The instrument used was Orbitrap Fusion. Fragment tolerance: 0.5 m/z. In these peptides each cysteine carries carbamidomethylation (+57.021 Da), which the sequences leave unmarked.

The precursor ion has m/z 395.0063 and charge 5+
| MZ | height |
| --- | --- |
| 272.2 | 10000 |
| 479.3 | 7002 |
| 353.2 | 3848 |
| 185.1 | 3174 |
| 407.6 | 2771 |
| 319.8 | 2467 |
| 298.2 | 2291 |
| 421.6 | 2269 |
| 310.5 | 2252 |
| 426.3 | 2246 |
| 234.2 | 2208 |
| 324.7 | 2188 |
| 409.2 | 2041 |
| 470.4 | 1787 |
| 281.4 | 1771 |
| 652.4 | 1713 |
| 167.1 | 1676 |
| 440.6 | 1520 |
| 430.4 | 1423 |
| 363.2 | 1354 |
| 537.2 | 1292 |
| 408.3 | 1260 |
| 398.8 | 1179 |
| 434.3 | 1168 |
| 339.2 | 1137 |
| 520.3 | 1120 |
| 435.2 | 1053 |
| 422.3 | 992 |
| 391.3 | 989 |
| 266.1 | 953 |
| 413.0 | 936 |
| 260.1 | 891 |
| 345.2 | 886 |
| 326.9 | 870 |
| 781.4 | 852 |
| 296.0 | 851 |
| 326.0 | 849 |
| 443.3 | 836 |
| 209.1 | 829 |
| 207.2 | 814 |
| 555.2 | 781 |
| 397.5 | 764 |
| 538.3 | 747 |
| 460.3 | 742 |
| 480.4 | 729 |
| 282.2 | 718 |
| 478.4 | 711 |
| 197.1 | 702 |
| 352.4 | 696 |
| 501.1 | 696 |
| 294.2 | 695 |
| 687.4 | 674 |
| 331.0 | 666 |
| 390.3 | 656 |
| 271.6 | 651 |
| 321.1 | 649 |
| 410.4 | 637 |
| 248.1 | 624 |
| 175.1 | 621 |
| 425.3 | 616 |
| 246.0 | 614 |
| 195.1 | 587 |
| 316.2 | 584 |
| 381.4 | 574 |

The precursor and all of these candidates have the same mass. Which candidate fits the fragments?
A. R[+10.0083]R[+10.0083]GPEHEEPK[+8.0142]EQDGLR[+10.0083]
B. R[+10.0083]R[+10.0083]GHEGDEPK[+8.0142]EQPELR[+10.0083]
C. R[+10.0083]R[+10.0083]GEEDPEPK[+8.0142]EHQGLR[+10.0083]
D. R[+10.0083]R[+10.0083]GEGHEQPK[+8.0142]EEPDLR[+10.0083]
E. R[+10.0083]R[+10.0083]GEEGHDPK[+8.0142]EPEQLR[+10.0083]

The answer is E, R[+10.0083]R[+10.0083]GEEGHDPK[+8.0142]EPEQLR[+10.0083]. Number of matched b and y ions: 10 for A, 15 for B, 14 for C, 12 for D and 21 for E.

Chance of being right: 99%
Explained peaks: 167.1 y1-H2O or b2++, 185.1 y1, 298.2 y2, 316.2 b2-NH3, 324.7 b5++, 353.2 b6++, 390.3 b3, 408.3 y3-H2O, 409.2 y3-NH3, 426.3 y3, 479.3 b8++, 537.2 y4-H2O, 555.2 y4, 652.4 y5, 687.4 b6-H2O, 781.4 y6